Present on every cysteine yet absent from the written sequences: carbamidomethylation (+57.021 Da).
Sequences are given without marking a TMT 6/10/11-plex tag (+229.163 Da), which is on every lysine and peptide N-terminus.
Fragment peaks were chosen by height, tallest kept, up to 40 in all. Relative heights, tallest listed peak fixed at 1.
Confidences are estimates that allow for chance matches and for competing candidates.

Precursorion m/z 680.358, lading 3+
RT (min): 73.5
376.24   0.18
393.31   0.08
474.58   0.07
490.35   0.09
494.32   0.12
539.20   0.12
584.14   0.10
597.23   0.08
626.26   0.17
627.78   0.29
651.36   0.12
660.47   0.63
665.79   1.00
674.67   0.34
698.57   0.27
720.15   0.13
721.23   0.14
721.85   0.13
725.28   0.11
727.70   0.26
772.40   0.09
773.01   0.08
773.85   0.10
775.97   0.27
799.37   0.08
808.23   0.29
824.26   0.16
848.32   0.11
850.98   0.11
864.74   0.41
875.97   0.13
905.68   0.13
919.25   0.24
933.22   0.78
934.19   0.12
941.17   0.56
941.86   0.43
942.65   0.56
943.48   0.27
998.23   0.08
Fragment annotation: nothing assigned
Match: not identified
Neutral mass: 2038.052 Da

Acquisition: Derived from Mus musculus. The sample: material: liver; strain: Collaborative Cross inbred strains (mixed); mixed: 10 Collaborative Cross mice of both sexes plus pooled reference channel. Digestion of the proteins employed trypsin. Instrument used: Orbitrap Fusion Lumos. Fragmentation used: CID. Low-resolution MS/MS; allow 0.5 m/z on fragment masses.